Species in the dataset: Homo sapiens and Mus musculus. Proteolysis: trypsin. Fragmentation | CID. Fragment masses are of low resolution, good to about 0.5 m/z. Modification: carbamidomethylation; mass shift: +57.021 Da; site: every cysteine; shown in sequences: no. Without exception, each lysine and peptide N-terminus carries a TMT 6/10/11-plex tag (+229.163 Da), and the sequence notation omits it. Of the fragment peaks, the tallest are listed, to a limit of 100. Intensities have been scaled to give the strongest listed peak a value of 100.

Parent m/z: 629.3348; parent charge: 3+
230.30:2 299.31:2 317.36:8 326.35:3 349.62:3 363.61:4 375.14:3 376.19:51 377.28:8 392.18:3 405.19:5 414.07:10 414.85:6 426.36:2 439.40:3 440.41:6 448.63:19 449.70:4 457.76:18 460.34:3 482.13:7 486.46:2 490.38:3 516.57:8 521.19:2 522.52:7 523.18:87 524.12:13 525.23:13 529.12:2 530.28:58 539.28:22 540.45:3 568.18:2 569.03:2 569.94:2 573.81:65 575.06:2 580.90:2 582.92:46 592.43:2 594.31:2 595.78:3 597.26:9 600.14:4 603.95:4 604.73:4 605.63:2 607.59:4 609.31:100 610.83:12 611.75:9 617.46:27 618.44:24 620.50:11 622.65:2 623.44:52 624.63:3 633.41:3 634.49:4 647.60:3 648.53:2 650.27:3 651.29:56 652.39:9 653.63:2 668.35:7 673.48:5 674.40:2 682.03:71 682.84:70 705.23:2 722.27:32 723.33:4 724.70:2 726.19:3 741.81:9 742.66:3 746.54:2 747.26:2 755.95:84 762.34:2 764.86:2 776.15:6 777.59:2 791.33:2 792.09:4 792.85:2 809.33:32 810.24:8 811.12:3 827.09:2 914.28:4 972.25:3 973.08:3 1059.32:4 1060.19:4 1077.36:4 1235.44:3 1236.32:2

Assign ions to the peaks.
363.61 b4^2
376.19 y1
377.28 y1 M+1
414.07 b5^2
448.63 b6-18^2
457.76 b6^2
523.18 y2
524.12 y2 M+1
530.28 y7^2
539.28 b7^2
573.81 b8-18^2
582.92 b8^2
597.26 b3
609.31 b9-18^2
623.44 precursor-18^3
651.29 y3
652.39 y3 M+1
682.03 b10^2
722.27 y4
723.33 y4 M+1
726.19 b4
755.95 b11^2
809.33 y5
810.24 y5 M+1
914.28 b6
1077.36 b7
1235.44 b9
1236.32 b9 M+1

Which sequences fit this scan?
MVHETSYSAQFK (prob. 99%)

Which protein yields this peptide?
Microtubule-associated protein 6 (MAP6, Q96JE9, Homo sapiens), residues 330 to 341 (other genes whose proteins hold it: 1).

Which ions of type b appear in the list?
b3, b4, b5, b6, b7, b8, b9, b10 and b11.